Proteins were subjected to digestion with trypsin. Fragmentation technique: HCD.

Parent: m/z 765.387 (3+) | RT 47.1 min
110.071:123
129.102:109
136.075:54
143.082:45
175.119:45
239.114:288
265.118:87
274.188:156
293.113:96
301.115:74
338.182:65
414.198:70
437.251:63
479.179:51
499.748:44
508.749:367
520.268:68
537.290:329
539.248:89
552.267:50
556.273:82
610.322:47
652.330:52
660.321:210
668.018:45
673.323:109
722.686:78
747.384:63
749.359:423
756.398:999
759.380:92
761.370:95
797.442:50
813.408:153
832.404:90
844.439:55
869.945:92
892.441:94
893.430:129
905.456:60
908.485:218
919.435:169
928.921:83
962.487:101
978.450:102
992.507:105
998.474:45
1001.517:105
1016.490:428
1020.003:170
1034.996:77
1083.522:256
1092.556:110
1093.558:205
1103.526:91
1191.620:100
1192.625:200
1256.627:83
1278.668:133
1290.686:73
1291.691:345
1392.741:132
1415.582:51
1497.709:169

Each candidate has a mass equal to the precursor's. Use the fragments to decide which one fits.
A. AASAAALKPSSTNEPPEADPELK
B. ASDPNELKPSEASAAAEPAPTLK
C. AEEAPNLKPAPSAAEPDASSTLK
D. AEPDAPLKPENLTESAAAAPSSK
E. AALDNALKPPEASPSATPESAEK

E. Matching b and y ions: 3 for A, 1 for B, 0 for C, 1 for D and 20 for E.

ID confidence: almost certain, 99%
Fragment assignments: 660.32 (y6), 761.37 (y7), 832.40 (y8), 919.44 (y9), 1016.49 (y10), 508.75 (y10 2+), 1103.53 (y11), 552.27 (y11 2+), 1497.71 (y15), 749.36 (y15 2+), 813.41 (y16 2+), 869.95 (y17 2+), 905.46 (y18 2+), 962.49 (y19 2+), 1020.00 (y20 2+), 143.08 (b2), 556.27 (b6), 797.44 (b8), 1191.62 (b12), 1278.67 (b13), 129.10 (y1-H2O), 998.47 (y10-H2O), 499.75 (y10-H2O 2+), 539.25 (b6-NH3), 652.33 (b7-NH3), 759.38 (prec-H2O 3+), 301.12 (internal DNA), 414.20 (internal ALDN)
Probably mixed in: HTVVTVSTVTDDVR (2+), giving 175.12 (y1), 239.11 (b2), 274.19 (y2), 338.18 (b3), 437.25 (b4), 892.44 (y8), 1092.56 (y10), 1290.69 (y12)